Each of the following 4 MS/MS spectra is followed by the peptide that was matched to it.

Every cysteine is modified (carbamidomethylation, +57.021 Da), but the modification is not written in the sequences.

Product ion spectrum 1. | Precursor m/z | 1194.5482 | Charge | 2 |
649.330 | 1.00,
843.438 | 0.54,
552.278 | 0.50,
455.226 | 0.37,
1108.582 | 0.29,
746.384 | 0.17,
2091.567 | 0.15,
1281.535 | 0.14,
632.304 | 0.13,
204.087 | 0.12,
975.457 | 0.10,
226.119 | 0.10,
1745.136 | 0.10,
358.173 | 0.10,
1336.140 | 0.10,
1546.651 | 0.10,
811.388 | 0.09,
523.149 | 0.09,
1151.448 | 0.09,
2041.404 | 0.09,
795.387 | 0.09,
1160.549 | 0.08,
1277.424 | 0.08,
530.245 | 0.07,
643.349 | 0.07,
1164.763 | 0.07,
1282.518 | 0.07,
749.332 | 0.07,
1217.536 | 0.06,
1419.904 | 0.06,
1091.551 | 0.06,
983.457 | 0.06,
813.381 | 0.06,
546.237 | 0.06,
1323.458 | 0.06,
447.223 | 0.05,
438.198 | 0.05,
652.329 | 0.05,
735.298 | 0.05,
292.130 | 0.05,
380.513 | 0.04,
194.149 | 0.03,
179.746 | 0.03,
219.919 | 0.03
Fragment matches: 358.173 y3 +PQN; 455.226 y4 +P; 552.278 y5 +P; 649.330 y6 +P; 746.384 y7 +P; 843.438 y8 +P; 1108.582 y11 +PPA; 735.298 b8; 438.198 y4-NH3; 632.304 y6-NH3; 1091.551 y11-NH3; 226.119 int PQ; 546.237 int PPFGM(ox)
Candidates: {"MGMGVAGMPPFGM(ox)PPAPPPPPPQN": "85%"}
Elemental formula: C107H162N26O28S4 | Explained intensity: 59%

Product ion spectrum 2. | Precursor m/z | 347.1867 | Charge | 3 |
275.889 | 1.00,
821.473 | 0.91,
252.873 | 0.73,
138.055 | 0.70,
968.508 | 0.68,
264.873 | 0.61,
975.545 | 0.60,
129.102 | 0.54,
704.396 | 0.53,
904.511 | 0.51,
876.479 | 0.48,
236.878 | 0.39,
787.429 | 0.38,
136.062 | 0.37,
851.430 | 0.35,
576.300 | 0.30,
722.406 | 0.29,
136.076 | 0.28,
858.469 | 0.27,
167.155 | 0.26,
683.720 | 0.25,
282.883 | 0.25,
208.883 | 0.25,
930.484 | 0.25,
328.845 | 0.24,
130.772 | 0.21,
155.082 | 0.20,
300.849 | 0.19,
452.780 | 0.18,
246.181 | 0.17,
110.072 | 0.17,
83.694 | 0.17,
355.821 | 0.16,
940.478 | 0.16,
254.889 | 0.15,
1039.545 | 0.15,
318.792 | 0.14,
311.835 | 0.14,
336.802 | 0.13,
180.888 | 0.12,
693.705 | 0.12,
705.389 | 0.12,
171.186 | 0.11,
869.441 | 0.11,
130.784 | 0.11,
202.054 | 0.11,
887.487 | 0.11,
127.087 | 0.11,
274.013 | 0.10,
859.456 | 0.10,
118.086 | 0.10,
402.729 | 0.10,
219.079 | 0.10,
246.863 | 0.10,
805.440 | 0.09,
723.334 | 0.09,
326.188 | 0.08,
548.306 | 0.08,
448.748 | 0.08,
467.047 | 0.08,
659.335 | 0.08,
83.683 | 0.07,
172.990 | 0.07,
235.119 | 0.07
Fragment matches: 118.086 y1 +V; 246.181 y2 +K; 821.473 y7; 968.508 y8 +M(ox); 219.079 b2 +AM(ox); 402.729 y7-NH3++; 904.511 y8-CH4SO; 155.082 b2-CH4SO; 858.469 b8-CH4SO; 1039.545 p; 110.072 immonium H
Candidates: {"AM(ox)NARPHKV": "90%"}
Elemental formula: C43H74N16O12S | Explained intensity: 21%

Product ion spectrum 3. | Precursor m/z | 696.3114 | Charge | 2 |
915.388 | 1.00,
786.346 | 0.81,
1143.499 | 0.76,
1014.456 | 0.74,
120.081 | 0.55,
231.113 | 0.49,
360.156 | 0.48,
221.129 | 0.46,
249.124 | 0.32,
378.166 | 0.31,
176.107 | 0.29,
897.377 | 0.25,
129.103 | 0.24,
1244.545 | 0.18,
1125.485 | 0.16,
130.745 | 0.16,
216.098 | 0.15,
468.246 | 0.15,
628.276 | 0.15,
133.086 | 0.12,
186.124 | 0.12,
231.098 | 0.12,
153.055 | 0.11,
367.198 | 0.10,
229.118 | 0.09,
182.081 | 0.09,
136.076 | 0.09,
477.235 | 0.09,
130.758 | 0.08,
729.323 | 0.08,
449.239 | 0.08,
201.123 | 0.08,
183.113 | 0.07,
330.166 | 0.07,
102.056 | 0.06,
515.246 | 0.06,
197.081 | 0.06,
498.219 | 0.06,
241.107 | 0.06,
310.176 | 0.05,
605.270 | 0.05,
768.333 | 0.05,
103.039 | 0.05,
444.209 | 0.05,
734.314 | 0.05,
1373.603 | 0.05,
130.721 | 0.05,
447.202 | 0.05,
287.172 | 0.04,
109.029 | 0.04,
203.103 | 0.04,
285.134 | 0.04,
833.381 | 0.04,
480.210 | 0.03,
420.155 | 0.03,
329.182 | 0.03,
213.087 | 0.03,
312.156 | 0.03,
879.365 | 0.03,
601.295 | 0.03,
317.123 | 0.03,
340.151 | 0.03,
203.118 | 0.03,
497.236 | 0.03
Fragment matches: 182.081 y1 +Y; 310.176 y2 +K; 367.198 y3 +G; 468.246 y4 +T; 628.276 y5 +C; 729.323 y6 +T; 786.346 y7 +G; 915.388 y8 +E; 1014.456 y9 +V; 1143.499 y10 +E; 1244.545 y11 +T; 249.124 b2 +FT; 378.166 b3 +E; 477.235 b4 +V; 768.333 y7-H2O; 897.377 y8-H2O; 1125.485 y10-H2O; 231.113 b2-H2O; 360.156 b3-H2O; 221.129 a2; 449.239 a4; 186.124 int GK; 201.123 int EV-CO; 203.103 int TE-CO; 213.087 int TE-H2O; 229.118 int EV; 231.098 int TE; 287.172 int TGK; 312.156 int TEV-H2O; 330.166 int TEV; 420.155 int GTCT; 447.202 int CTGK; 102.056 immonium E; 120.081 immonium F; 136.076 immonium Y
Candidates: {"FTEVEGTCTGKY": "99%"}
Elemental formula: C60H90N14O22S | Explained intensity: 80%

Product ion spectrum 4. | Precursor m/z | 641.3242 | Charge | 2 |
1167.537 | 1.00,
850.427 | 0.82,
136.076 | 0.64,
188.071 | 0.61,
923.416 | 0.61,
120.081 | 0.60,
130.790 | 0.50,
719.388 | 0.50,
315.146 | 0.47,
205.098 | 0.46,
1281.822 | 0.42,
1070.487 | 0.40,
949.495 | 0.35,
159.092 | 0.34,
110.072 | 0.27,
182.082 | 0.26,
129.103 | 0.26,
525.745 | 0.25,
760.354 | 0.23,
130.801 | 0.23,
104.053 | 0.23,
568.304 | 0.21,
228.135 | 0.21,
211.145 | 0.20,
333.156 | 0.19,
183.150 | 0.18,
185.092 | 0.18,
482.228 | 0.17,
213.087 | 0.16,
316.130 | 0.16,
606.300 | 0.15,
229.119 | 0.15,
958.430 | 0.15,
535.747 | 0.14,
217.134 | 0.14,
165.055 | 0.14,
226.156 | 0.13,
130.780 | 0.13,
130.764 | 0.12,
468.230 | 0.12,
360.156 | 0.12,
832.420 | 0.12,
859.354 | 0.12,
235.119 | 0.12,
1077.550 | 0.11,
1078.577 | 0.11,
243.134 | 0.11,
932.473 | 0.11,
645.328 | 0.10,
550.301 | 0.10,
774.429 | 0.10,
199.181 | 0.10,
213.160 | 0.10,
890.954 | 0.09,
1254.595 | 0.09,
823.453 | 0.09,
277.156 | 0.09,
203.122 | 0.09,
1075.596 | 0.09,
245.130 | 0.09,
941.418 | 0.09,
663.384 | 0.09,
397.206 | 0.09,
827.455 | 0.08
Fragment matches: 205.098 y1 +W; 333.156 y2 +Q; 235.119 b2 +HP; 606.300 b6; 719.388 b7 +L; 850.427 b8 +M; 949.495 b9 +V; 1077.550 b10 +Q; 315.146 y2-H2O; 316.130 y2-NH3; 832.420 b8-H2O; 932.473 b9-NH3; 104.053 immonium M; 110.072 immonium H; 159.092 immonium W
Candidates: {"HPNSAVLMVQW": "99%"}
Elemental formula: C58H88N16O15S | Explained intensity: 30%
Probably mixed in: DPFYDRFHW (2+), giving 213.087 b2; 360.156 b3; 645.328 y4; 760.354 y5; 923.416 y6; 941.418 b7; 1070.487 y7; 1167.537 y8

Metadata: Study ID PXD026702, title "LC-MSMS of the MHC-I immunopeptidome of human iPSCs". Biological source: Homo sapiens. The study profiles MHC class I-presented peptides of human induced pluripotent stem cells to find pluripotency-associated peptides that could serve as shared tumor-specific antigens. Three iPSC lines were analysed either untreated or after interferon gamma treatment to raise MHC-I levels, each in two technical injections. Prep note: protease digestion skipped. Instrument: Q Exactive HF.